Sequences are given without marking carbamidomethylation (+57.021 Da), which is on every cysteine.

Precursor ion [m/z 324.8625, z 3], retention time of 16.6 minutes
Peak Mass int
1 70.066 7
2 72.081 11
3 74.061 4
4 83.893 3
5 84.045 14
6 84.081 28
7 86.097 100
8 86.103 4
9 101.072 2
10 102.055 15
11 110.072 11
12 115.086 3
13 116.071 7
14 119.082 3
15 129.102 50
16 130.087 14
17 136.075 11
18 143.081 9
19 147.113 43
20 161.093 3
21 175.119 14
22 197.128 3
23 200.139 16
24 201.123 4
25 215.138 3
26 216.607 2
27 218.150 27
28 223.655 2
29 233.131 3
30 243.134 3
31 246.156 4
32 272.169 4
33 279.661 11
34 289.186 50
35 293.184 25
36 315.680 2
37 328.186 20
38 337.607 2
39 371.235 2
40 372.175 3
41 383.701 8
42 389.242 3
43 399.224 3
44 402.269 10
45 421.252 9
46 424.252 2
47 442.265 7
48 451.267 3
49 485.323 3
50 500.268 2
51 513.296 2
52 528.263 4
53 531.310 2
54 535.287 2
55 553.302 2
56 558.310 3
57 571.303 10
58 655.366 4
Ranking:
#1 AKLEEIAAK (prob. 99%)
Modified residues: none; Formula: C43H77N11O14; Theoretical neutral mass: 971.5651 Da; Precursor mass error: +0.5 ppm; Explained intensity: 69%; Protein: arginine kinase (PSYICH_LOCUS4145, A0A9P0CNS8); Protein positions: 295-303; Taxon: Psylliodes chrysocephalus; Order not fixed by the main ion series: L3-E4
Fragment ions:
74.061: y1^2+
84.045: Imm-E-H2O
84.081: Imm-K-NH3
86.097: Imm-L/I
102.055: Imm-E
115.086: AA-CO internal
129.102: y1-H2O
130.087: y1-NH3
143.081: AA internal
147.113: y1
200.139: b2
201.123: y2-NH3
215.138: LE-CO internal
218.150: y2
243.134: LE internal
289.186: y3
372.175: LEE internal
402.269: y4
424.252: b4-H2O
442.265: b4
451.267: y8^2+
500.268: KLEE internal
513.296: y5-H2O
531.310: y5
553.302: b5-H2O
571.303: b5

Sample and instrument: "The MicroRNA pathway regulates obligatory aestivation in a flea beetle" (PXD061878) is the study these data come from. Biological source: Psylliodes chrysocephalus. The study asks whether the microRNA pathway regulates obligatory summer dormancy (aestivation) in the cabbage stem flea beetle. Female adults fed dsRNA against Dicer-1 and Drosha, or control dsRNA against GFP, were sampled before aestivation (5 days) and during aestivation (15 days), with controls also at 30 days. Whole-body proteomes were compared by label-free quantification. The protease here was trypsin. MS2 spectra: HCD, acquired on Q Exactive.